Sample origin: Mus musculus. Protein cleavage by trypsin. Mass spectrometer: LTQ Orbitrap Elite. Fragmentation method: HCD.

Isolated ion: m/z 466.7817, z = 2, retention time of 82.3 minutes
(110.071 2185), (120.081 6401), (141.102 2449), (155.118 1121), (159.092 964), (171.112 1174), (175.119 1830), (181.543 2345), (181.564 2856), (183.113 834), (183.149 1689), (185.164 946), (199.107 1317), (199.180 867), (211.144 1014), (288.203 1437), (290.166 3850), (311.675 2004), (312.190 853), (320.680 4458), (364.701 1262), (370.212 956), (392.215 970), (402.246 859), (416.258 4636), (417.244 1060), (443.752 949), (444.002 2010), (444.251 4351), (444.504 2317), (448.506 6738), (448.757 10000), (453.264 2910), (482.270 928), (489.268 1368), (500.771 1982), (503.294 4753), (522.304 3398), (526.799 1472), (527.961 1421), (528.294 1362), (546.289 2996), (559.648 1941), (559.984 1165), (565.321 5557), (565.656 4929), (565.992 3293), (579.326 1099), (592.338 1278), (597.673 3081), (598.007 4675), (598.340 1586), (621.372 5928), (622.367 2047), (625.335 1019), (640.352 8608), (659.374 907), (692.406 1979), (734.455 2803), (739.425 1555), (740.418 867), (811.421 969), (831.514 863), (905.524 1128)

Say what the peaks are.
y1 +R: 175.119
y2 +I: 288.203
y4 +SF: 522.304
y5 +V: 621.372
y6 +I: 734.455
y7 +P: 831.514
y7^2: 416.258
b2 +TP: 199.107
b3 +I: 312.190
a2: 171.112
imm(F): 120.081

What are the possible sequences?
  TPIVSFIR	99%